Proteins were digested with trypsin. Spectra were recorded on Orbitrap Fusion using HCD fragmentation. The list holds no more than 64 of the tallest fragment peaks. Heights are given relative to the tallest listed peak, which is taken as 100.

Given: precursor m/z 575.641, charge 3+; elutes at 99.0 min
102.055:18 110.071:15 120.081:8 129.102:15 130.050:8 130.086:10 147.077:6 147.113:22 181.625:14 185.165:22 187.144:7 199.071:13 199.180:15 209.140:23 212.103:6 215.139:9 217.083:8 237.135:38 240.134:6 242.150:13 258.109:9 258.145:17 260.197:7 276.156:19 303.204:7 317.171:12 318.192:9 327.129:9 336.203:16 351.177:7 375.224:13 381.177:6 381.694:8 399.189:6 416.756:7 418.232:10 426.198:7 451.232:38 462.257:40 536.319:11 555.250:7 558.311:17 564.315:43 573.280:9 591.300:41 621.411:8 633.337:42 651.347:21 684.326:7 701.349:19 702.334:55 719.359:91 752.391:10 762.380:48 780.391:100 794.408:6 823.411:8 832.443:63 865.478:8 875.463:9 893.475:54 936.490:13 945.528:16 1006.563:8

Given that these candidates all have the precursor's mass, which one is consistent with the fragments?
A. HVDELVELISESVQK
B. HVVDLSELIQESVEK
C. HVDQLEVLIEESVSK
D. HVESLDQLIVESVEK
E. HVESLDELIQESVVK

B, which is HVVDLSELIQESVEK.

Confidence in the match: very strong, 99%
Ions assigned: b7 780.391, y6 719.359, y7 832.443, y6-NH3 702.334, b8 893.475, b7-H2O 762.380, b5 564.315, b6-H2O 633.337, y5 591.300, y4 462.257, b4 451.232, b2 237.135, a2 209.140, y1 147.113, b6 651.347, y2 276.156, y6-H2O 701.349, imm(E) 102.055, y2-H2O 258.145, y8 945.528, b3 336.203, imm(H) 110.071, y1-H2O 129.102, SE-H2O internal 199.071, IQ internal 242.150, y3 375.224, b6-H2O++ 317.171, a5 536.319, y1-NH3 130.086, a7 752.391, b3-H2O 318.192, b8-H2O 875.463, QE internal 258.109, a8 865.478, SE internal 217.083, b9 1006.563, b7-H2O++ 381.694, y6-H2O++ 351.177